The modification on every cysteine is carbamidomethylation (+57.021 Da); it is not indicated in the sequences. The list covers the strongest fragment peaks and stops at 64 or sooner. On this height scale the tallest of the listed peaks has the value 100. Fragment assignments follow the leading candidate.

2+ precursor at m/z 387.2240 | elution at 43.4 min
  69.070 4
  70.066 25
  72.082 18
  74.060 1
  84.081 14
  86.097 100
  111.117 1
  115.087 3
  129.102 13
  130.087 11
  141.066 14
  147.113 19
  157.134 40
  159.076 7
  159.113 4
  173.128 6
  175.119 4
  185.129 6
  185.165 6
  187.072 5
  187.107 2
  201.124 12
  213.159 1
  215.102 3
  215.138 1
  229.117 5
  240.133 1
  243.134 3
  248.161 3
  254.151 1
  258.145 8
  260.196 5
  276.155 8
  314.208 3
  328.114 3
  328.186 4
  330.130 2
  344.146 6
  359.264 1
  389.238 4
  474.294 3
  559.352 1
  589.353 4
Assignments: 147.113 y1 | 260.196 y2 | 359.264 y3 | 474.294 y4 | 187.072 b2 | 129.102 y1-H2O | 130.087 y1-NH3 | 159.076 a2 | 185.165 internal VI-CO | 187.107 internal DV-CO | 201.124 internal DL-CO | 213.159 internal VI | 215.102 internal DV | 229.117 internal DL | 328.186 internal LDV | 344.146 internal DLD | 72.082 imm(V) | 84.081 imm(K-NH3) | 86.097 imm(L/I)
Ranked matches: {"ADLDVIK": "secure, 98%"}
Mods: none | Molecular formula: C34H60N8O12 | Mass error: +0.5 ppm | Bonds covered: 5 of 6 | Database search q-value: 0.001 | Observed mass: 772.433 Da

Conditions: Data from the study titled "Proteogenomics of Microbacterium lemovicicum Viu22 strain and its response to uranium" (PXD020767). The sample analysed here came from Microbacterium sp. LEw-1055. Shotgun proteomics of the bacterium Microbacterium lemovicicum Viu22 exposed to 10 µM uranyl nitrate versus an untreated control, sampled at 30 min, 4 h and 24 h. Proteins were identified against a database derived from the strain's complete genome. Sample conditions: strain: Viu22. The proteins had been digested by trypsin. Mass spectrometer: Q Exactive HF.